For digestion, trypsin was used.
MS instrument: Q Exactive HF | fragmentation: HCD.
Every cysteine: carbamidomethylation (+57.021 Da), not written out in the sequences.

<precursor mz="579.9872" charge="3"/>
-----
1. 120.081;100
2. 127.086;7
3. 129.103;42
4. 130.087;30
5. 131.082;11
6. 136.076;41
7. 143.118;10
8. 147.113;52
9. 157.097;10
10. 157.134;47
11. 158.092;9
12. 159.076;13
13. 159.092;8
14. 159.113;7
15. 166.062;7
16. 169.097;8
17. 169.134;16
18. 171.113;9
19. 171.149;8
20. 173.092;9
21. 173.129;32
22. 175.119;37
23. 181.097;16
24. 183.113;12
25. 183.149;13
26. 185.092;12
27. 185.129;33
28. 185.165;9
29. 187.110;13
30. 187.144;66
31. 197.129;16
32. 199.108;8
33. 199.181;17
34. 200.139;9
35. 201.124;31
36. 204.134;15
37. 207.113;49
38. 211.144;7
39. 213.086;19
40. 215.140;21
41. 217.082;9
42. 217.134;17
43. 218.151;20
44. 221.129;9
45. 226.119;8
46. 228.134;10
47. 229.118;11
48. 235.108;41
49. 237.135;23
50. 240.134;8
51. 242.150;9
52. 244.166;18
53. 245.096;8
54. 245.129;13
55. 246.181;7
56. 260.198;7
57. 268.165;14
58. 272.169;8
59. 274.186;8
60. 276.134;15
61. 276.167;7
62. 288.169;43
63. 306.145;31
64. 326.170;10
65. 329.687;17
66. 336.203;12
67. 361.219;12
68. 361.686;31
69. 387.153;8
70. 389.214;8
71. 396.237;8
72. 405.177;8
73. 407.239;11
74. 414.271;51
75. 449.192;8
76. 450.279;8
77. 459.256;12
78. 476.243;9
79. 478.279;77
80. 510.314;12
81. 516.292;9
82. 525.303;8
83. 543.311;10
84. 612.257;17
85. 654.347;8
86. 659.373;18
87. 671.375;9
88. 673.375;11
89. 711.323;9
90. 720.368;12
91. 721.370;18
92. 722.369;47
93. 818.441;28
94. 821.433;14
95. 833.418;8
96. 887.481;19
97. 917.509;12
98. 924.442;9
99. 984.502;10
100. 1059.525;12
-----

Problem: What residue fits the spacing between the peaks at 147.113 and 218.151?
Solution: The gap is 71.038, which matches alanine (A), residue mass 71.037.

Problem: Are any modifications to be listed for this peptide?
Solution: Yes, this peptide carries oxidation on M7.

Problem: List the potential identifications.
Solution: VHVAAPM[+15.9949]VVFQEPVAK (confident)

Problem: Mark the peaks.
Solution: imm(F) = 120.081; y1-H2O = 129.103; y1-NH3 = 130.087; y1 = 147.113; y3²⁺ = 159.113; y2-H2O = 200.139; y2-NH3 = 201.124; y2 = 218.151; b2 = 237.135; AAP internal = 240.134; VAA internal = 242.150; PVA internal = 268.165; b6²⁺ = 288.169; EPV internal = 326.170; b3 = 336.203; b7²⁺ = 361.686; FQE internal = 405.177; b4 = 407.239; y4 = 414.271; y8²⁺ = 459.256; b5 = 478.279; y5-H2O = 525.303; y5 = 543.311; y6-NH3 = 654.347; y6 = 671.375; b7 = 722.369; y7 = 818.441; b8 = 821.433; y8 = 917.509

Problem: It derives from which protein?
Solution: Lipid scramblase CLPTM1L (CELE_T13H5.8, Q95QB1, Caenorhabditis elegans), residues 128 to 143.